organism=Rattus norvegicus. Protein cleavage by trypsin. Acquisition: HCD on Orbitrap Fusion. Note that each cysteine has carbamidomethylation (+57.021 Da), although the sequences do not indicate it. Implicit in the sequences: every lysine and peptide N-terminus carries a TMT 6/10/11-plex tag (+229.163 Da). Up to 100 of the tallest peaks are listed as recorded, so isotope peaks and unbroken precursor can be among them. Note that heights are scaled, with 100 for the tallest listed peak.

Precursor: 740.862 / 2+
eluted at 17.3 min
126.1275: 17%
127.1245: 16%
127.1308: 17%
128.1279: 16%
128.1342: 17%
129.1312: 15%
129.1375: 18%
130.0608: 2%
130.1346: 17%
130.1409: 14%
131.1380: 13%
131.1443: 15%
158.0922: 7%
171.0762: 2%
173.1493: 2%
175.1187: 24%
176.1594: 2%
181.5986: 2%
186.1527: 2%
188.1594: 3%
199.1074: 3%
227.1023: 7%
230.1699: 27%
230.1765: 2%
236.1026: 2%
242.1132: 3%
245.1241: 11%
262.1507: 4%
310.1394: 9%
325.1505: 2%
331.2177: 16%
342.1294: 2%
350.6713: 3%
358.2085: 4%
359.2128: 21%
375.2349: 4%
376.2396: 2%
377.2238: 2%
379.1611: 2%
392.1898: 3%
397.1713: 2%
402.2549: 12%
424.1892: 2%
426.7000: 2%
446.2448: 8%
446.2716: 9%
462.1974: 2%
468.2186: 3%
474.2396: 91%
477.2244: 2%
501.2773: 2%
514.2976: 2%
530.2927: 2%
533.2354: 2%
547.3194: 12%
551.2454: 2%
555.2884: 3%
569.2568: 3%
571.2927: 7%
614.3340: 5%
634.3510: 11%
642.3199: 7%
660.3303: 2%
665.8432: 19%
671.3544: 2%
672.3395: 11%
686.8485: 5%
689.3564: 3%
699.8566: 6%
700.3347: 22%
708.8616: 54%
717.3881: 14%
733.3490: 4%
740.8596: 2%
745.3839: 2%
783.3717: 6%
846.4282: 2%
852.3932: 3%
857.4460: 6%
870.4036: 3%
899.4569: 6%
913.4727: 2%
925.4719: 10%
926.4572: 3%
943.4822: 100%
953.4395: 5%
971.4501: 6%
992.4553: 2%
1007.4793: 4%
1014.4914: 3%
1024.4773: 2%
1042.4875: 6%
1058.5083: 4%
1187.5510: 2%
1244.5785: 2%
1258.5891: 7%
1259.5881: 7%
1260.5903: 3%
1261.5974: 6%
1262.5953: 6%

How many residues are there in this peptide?
The peptide is 11 residues long.

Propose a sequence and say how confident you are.
EDPEM[+15.9949]STALSR
Estimated probability: 99%

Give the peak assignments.
* 126.13 = reporter ion
* 127.12 = reporter ion
* 127.13 = reporter ion
* 128.13 = reporter ion
* 128.13 = reporter ion
* 129.13 = reporter ion
* 129.14 = reporter ion
* 130.13 = reporter ion
* 130.14 = reporter ion
* 131.14 = reporter ion
* 131.14 = reporter ion
* 158.09 = y1-NH3
* 175.12 = y1
* 230.17 = whole tag
* 245.12 = y2-NH3
* 262.15 = y2
* 331.22 = a1
* 342.13 = internal DPE
* 358.21 = y3-NH3
* 359.21 = b1
* 375.23 = y3
* 376.24 = y3 isotope
* 446.24 = a2
* 446.27 = y4
* 474.24 = b2
* 530.29 = y5-NH3
* 547.32 = y5
* 571.29 = b3
* 634.35 = y6
* 672.34 = a4
* 700.33 = b4
* 708.86 = parent-CH4SO^2+
* 717.39 = y7-CH4SO
* 740.86 = parent^2+
* 783.37 = b5-CH4SO
* 846.43 = y8-CH4SO
* 870.40 = b6-CH4SO
* 943.48 = y9-CH4SO
* 971.45 = b7-CH4SO
* 1007.48 = y9
* 1042.49 = b8-CH4SO
* 1058.51 = y10-CH4SO